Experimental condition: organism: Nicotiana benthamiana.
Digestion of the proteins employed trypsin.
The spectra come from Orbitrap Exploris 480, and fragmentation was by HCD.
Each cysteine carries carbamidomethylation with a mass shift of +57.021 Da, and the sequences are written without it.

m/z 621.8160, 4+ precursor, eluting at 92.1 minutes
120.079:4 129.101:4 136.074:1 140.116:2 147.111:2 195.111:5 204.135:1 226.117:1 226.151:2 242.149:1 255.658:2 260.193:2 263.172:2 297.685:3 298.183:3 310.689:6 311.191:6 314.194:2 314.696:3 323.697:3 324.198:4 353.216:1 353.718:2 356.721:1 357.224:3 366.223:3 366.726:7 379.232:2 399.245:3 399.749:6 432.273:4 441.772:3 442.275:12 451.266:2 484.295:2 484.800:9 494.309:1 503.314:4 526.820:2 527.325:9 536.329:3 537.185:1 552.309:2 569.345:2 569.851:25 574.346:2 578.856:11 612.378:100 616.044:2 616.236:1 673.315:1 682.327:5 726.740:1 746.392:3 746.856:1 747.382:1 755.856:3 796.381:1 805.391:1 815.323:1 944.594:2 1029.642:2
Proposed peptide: LSLHTPVSFEHDFVEGDAATALK (0.90)
Share of listed intensity explained: 13%; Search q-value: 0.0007; Observed mass: 2483.235 Da
Identified fragments:
- b12^2, 682.327
- imm. F, 120.079
- y5, 503.314
- y4, 432.273
- y1-H2O, 129.101
- y8, 746.392
- b13^2, 755.856
- y6, 574.346
- y1, 147.111
- y2, 260.193
- b4, 451.266
- b5, 552.309
- b12-H2O^2, 673.315
- b13-H2O^2, 746.856
- b14^2, 805.391
- b14-H2O^2, 796.381